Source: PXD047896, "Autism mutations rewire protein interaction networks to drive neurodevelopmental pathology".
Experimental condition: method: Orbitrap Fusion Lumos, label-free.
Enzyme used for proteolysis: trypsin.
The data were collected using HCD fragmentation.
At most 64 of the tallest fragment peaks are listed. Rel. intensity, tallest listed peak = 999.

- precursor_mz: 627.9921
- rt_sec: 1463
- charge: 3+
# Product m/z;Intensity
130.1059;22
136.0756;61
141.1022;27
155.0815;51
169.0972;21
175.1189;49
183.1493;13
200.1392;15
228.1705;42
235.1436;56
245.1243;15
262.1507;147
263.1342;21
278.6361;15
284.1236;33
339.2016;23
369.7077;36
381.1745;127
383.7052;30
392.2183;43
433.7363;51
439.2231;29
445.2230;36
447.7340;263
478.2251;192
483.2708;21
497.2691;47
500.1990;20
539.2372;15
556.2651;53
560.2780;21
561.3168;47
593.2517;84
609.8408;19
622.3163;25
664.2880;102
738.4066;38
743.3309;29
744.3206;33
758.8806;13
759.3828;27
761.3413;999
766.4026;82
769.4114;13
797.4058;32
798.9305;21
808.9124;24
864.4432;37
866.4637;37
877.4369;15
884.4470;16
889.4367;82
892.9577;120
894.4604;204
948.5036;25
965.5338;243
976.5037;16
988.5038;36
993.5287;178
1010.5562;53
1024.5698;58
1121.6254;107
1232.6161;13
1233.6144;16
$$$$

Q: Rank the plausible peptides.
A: PGMNRPIQVKPADSESR (confidence 99%)

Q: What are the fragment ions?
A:
mz,ion
761.3413,y7
447.7340,b8²⁺
965.5338,a9
894.4604,b8
478.2251,y4
993.5287,b9
262.1507,y2
381.1745,y7²⁺
892.9577,y16²⁺
1121.6254,b10
664.2880,y6
593.2517,y5
889.4367,y8
766.4026,b7
556.2651,b5
155.0815,b2
175.1189,y1
561.3168,b10²⁺
497.2691,b9²⁺
228.1705,VK internal
738.4066,a7
864.4432,y15²⁺
866.4637,a8
445.2230,y8²⁺
988.5038,y9
284.1236,PAD internal
744.3206,y7-NH3
383.7052,b7²⁺
743.3309,y7-H2O
439.2231,b8-NH3²⁺
141.1022,PA-CO internal
622.3163,prec-NH3³⁺
339.2016,PIQ internal
798.9305,y14²⁺
169.0972,PA internal
500.1990,PADSE internal
609.8408,b11²⁺
884.4470,y16-NH3²⁺
976.5037,b9-NH3
278.6361,b5²⁺
245.1243,y2-NH3
539.2372,b5-NH3
877.4369,b8-NH3